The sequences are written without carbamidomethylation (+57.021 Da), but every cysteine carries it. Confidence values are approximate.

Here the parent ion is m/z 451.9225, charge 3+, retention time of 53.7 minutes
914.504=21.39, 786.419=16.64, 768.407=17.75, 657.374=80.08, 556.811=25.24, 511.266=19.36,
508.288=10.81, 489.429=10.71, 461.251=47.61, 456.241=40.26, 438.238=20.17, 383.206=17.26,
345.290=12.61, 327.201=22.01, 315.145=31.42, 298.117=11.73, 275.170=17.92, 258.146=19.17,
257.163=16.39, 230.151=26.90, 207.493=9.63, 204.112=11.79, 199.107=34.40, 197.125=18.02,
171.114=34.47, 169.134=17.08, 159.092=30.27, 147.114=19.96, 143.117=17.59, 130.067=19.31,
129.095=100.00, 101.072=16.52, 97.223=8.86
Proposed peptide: AGLPTKEPVWQK
Posterior probability: 99%
Modified residues: none; Formula: C63H100N16O17; Precursor error: +0.3 ppm; Intensity explained: 48%; Cleavages seen: 8 of 11; Species: Streptococcus pneumoniae; Neutral mass: 1352.746 Da; Order not shown by the fragments: A1-L3, P8-V9
Peak labels:
y1	147.114
y2	275.170
y3	461.251
y5	657.374
y6	786.419
y7	914.504
y8 2+	508.288
y9 2+	556.811
y2-H2O	257.163
y2-NH3	258.146
y6-H2O	768.407
a2	101.072
internal PTK	327.201
internal PVW	383.206
internal PVWQ	511.266
imm(W)	159.092

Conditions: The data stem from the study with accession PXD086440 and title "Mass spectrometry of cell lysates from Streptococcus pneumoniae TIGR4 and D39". Species in the dataset: Streptococcus pneumoniae TIGR4 and Streptococcus pneumoniae D39. Conditions of this sample: strain: D39; genotype: wild type; material: cell lysate; extract: size-exclusion fractions 4-5, >10 kDa, SDS-PAGE band. Enzymatic digestion was performed using trypsin. MS used: Q Exactive HF.